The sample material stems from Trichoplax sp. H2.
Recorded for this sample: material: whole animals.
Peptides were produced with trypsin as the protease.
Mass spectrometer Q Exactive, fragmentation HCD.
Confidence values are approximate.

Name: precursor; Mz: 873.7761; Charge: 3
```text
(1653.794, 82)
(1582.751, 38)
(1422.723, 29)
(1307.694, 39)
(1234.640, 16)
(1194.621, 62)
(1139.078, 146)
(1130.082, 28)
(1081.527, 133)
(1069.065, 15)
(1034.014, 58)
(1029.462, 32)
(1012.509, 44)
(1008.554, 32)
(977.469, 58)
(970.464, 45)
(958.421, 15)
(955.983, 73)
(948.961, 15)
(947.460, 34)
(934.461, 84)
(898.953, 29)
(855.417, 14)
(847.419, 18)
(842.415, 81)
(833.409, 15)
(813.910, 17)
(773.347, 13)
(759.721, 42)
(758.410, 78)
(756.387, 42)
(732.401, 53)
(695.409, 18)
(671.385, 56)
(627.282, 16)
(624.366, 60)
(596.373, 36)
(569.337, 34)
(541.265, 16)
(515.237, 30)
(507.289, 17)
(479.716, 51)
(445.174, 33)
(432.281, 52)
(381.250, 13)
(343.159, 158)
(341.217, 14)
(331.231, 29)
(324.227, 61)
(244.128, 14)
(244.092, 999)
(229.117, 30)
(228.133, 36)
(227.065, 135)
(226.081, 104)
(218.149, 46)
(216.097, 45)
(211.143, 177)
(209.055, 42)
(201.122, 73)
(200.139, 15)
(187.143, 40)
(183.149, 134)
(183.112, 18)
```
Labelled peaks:
m/z 218.15: y2
m/z 331.23: y3
m/z 432.28: y4
m/z 569.34: y5
m/z 732.40: y6
m/z 934.46: y8
m/z 1081.53: y9
m/z 541.27: y9²⁺
m/z 1194.62: y10
m/z 1307.69: y11
m/z 1422.72: y12
m/z 1582.75: y13
m/z 1653.79: y14
m/z 948.96: y17²⁺
m/z 977.47: y18²⁺
m/z 1034.01: y19²⁺
m/z 1139.08: y21²⁺
m/z 759.72: y21³⁺
m/z 244.09: b2
m/z 343.16: b3
m/z 200.14: y2-H2O
m/z 201.12: y2-NH3
m/z 1130.08: y21-H2O²⁺
m/z 226.08: b2-H2O
m/z 227.07: b2-NH3
m/z 216.10: a2
m/z 183.15: internal PL-CO
m/z 211.14: internal PL
m/z 228.13: internal QV
m/z 229.12: internal DL
m/z 244.13: internal SGV
m/z 324.23: internal PLL
m/z 381.25: internal PLLG
Best hit: DQVPLLGSGVAC[Carbamidomethyl]DLLFSDYHTIAK (confidence 99%)
Elemental formula: C117H183N29O37S
Error: +0.5 ppm
Share of listed intensity explained: 74%
Bonds covered: 17 of 23
Protein: 2-hydroxyacyl-CoA lyase 2 (TRIADDRAFT_51690, B3RKI2)
Residues: 580-603
Residues the ladder does not order: D1-Q2, P4-L5, S8-V10, S17-D18, A23-K24